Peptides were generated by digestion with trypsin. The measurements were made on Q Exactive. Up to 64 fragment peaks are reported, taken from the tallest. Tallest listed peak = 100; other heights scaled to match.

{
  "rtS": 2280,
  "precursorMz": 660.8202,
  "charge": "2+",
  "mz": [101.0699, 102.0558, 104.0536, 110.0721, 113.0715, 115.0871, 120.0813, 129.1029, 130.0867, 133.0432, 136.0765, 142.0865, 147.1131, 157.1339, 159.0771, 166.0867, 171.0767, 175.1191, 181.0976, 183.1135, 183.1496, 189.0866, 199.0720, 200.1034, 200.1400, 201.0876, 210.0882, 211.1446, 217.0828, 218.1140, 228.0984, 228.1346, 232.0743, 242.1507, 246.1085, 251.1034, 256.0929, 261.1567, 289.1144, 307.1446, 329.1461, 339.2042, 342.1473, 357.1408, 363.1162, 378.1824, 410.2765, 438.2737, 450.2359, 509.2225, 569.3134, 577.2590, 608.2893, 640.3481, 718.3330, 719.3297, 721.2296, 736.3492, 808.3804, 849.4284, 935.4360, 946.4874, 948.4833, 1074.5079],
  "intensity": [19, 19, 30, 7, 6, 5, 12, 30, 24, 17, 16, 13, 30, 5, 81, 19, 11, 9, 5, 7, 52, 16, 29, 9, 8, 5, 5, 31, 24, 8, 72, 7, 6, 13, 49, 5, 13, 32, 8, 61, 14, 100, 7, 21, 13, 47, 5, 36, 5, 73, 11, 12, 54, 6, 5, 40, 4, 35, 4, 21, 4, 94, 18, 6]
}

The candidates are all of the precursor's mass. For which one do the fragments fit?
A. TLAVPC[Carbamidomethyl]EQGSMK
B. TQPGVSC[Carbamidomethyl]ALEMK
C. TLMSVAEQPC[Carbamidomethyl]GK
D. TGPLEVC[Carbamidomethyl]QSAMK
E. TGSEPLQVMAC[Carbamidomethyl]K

E
In terms of matched b and y ions, the counts are 1 for A, 1 for B, 2 for C, 2 for D and 10 for E.

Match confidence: 99%
Fragment assignments: y1 at 147.1131; y2 at 307.1446; y3 at 378.1824; y4 at 509.2225; y5 at 608.2893; y6 at 736.3492; y7 at 849.4284; y8 at 946.4874; b2 at 159.0771; b3 at 246.1085; y1-H2O at 129.1029; y1-NH3 at 130.0867; y6-NH3 at 719.3297; b3-H2O at 228.0984; b4-H2O at 357.1408; a3 at 218.1140; internal PL-CO at 183.1496; internal SE-CO at 189.0866; internal SE-H2O at 199.0720; internal QV-CO at 200.1400; internal PL at 211.1446; internal SE at 217.0828; internal QV at 228.1346; internal AC[Carbamidomethyl] at 232.0743; internal LQ at 242.1507; internal PLQ at 339.2042; internal MAC[Carbamidomethyl] at 363.1162; internal PLQV at 438.2737; internal PLQVM at 569.3134; internal PLQVMA at 640.3481; imm Q at 101.0699; imm E at 102.0558; imm M at 104.0536; imm C(cam) at 133.0432